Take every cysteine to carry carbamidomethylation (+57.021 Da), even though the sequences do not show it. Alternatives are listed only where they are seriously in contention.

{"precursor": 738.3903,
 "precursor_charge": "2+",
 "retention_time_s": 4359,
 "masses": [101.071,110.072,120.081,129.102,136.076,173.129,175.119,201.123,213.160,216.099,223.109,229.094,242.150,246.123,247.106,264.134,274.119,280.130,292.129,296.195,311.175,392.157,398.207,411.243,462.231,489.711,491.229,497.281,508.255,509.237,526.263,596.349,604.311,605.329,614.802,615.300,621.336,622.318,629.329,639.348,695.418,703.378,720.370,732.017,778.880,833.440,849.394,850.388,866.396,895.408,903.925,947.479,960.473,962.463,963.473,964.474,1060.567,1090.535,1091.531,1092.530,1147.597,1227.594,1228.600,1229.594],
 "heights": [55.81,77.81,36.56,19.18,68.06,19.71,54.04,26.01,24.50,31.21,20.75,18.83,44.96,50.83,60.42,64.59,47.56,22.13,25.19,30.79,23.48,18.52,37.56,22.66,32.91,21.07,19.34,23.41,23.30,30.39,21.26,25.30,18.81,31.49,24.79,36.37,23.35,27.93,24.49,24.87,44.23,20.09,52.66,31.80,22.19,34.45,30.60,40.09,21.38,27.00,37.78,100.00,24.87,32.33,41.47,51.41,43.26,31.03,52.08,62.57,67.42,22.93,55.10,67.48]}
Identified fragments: 175.119 -> y1, 605.329 -> y5, 833.440 -> y7, 947.479 -> y8, 1060.567 -> y9, 1147.597 -> y10, 201.123 -> b2, 629.329 -> y11-18^2, 311.175 -> b3-18, 398.207 -> b4-18, 173.129 -> a2, 101.071 -> Imm-Q
Top candidate: ISQSLNLDETTVR
Probability correct: 0.99
Also possible: none
Elemental formula: C61H106N18O24
Share of listed intensity explained: 22%
Measured neutral mass: 1474.766 Da

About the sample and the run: Digestion: trypsin. Fragmentation = HCD.